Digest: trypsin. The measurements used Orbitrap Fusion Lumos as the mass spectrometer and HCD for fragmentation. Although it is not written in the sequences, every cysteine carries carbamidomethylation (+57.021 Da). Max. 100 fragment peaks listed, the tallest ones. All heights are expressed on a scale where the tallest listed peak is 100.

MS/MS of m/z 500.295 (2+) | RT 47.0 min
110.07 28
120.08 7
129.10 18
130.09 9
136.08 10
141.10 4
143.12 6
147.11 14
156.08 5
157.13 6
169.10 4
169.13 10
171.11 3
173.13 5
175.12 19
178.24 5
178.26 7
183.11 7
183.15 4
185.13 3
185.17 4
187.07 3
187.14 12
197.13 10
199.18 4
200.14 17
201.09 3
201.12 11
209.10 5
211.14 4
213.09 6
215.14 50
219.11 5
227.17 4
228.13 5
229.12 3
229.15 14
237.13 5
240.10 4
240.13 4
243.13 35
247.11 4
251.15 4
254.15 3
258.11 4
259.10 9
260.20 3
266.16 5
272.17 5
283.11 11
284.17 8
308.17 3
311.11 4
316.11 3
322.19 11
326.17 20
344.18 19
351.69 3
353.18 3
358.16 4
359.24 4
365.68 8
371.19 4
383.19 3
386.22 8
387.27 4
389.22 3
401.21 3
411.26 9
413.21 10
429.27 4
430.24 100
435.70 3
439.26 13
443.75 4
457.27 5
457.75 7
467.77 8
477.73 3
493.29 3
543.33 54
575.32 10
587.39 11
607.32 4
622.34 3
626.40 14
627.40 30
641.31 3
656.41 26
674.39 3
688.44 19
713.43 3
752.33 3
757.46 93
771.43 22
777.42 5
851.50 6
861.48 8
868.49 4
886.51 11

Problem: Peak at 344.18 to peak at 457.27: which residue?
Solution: The gap amounts to 113.09; the matching residue is leucine or isoleucine (L/I) at residue mass 113.08.

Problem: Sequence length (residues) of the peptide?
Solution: 9 residues.

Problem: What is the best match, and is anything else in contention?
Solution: LETIIPTGR (prob. 99%)

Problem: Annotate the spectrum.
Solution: 175.12 y1, 183.15 internal IP-CO, 199.18 internal II-CO, 211.14 internal IP, 215.14 a2, 227.17 internal II, 243.13 b2, 272.17 y5++, 326.17 b3-H2O, 344.18 b3, 413.21 y4-NH3, 429.27 a4, 430.24 y4, 439.26 b4-H2O, 443.75 y8++, 457.27 b4, 543.33 y5, 656.41 y6, 757.46 y7, 868.49 y8-H2O, 886.51 y8

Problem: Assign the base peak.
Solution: m/z 430.24 is due to y4, that is, the last 4 residues (PTGR), charge 1+.